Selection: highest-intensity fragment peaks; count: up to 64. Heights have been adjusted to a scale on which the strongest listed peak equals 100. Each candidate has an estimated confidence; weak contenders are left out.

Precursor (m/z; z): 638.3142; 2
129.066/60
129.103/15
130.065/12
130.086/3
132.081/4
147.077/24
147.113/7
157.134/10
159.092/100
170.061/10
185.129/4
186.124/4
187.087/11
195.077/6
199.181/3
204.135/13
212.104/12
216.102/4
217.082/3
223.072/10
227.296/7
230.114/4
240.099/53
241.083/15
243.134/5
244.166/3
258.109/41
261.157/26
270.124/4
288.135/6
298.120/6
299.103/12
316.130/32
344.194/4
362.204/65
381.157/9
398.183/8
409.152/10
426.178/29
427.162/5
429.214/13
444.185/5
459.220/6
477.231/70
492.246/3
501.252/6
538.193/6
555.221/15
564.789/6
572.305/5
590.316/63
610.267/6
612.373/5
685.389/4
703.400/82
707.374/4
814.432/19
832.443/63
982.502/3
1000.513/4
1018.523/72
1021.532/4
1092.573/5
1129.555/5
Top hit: EQWELIDTGGK
Certainty: high
Other candidates: none found
Formula: C56H86N14O20; Calculated mass: 1274.6143 Da; Precursor error: -0.3 ppm; Intensity explained: 77%; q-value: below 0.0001; Observed mass: 1274.614 Da
Explained peaks: y(1) = 147.113, y(2) = 204.135, y(3) = 261.157, y(4) = 362.204, y(5) = 477.231, y(6) = 590.316, y(7) = 703.400, y(8) = 832.443, y(9) = 1018.523, b(2) = 258.109, b(3) = 444.185, y(1)-18 = 129.103, y(1)-17 = 130.086, y(2)-18 = 186.124, y(4)-18 = 344.194, y(5)-18 = 459.220, y(6)-18 = 572.305, y(7)-18 = 685.389, y(8)-18 = 814.432, y(9)-18 = 1000.513, y(9)-17^2 = 501.252, y(10)-17 = 1129.555, y(10)-18^2 = 564.789, b(2)-18 = 240.099, b(2)-17 = 241.083, b(3)-18 = 426.178, b(3)-17 = 427.162, b(4)-18 = 555.221, a(2) = 230.114, internal DT = 217.082, internal EL = 243.134, internal WE-28 = 288.135, internal WE-18 = 298.120, internal WE = 316.130, internal WEL = 429.214, imm(W) = 159.092

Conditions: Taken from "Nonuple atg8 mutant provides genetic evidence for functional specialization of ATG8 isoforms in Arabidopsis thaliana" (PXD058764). The sample is from Arabidopsis thaliana. Conditions of this sample: strain: Col-0; material: seedlings, 7-day-old; extract: streptavidin pull-down of biotinylated proteins, on-bead trypsin digest. Protein cleavage by trypsin. The mass spectrometer used was Orbitrap Exploris 480, with HCD as the fragmentation method.